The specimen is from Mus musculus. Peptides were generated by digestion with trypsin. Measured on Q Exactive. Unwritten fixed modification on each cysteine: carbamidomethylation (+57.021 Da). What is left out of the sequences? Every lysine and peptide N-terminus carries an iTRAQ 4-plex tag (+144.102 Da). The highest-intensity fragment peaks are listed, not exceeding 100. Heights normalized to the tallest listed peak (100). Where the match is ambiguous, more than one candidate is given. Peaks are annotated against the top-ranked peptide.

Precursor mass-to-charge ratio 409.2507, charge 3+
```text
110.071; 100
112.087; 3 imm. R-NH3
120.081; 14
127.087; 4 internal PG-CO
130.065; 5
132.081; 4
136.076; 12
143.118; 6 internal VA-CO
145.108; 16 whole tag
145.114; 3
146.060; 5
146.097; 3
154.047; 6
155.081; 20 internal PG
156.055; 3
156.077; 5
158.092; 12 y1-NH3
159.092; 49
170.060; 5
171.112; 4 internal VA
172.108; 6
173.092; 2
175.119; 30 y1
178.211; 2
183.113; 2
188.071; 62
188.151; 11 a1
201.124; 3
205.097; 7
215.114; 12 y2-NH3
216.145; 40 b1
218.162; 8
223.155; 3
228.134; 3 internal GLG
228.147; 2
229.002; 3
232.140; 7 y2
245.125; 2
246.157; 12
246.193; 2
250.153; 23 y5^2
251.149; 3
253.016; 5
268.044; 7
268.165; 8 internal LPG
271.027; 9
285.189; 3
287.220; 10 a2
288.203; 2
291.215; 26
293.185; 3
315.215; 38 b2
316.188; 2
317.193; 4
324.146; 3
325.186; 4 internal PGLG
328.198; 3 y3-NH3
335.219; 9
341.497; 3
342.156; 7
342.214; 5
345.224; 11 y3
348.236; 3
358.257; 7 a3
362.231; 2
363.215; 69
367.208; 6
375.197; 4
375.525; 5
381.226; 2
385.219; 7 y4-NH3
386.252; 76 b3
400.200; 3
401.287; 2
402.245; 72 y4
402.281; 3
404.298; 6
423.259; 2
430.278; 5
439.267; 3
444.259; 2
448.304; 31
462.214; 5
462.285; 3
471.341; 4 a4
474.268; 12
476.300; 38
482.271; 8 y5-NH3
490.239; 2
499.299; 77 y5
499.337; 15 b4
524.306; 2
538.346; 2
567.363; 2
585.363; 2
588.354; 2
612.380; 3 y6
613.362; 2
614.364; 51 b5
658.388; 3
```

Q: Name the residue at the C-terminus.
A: R, that is, arginine.

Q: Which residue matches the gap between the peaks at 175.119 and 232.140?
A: Here the gap is 57.021, a match for glycine (G) with its residue mass of 57.021.

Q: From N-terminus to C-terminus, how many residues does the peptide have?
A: It contains 11 residues.

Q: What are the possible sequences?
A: {"AVAIDLPGLGR": "99%"}

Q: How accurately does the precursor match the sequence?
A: From the calculated m/z, 409.2510, an error of -0.8 ppm follows.

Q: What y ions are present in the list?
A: y1, y2, y3, y4, y5 and y6.